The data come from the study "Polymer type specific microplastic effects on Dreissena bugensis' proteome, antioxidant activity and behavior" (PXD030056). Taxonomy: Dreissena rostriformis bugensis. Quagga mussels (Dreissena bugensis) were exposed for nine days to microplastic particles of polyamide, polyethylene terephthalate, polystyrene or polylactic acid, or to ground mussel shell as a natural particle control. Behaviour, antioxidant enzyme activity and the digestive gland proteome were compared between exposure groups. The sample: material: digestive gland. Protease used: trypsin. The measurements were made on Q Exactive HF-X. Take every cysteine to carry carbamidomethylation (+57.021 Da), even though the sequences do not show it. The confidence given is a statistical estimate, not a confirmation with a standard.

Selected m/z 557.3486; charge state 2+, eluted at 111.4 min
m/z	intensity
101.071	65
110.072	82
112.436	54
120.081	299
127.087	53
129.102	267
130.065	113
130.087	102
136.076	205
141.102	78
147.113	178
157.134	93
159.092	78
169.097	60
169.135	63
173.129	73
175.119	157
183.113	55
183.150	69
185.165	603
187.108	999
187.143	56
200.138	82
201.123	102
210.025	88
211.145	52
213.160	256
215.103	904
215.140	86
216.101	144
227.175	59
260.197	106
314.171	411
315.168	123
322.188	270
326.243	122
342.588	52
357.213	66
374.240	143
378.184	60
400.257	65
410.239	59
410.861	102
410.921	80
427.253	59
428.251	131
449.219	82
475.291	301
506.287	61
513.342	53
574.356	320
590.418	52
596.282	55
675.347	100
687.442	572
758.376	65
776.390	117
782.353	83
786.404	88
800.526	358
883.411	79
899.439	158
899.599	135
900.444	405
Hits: {"DVVLLVTNIK": 0.99}
Modified residues: none
Formula: C51H92N12O15
Bond coverage: 8 of 9
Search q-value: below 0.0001
Precursor neutral mass: 1112.683 Da
Peak identities: 187.108 [a2], 215.103 [b2], 185.165 [internal VL-CO], 687.442 [y6], 314.171 [b3], 800.526 [y7], 574.356 [y5], 475.291 [y4], 129.102 [y1-H2O], 213.160 [internal VL], 147.113 [y1], 374.240 [y3], 899.599 [y8], 428.251 [internal LVTN], 315.168 [internal VTN], 326.243 [internal VLL], 260.197 [y2], 201.123 [internal VT], 130.087 [y1-NH3], 173.129 [internal VT-CO], 357.213 [y3-NH3], 427.253 [b4], 227.175 [internal LL], 183.113 [internal VT-H2O]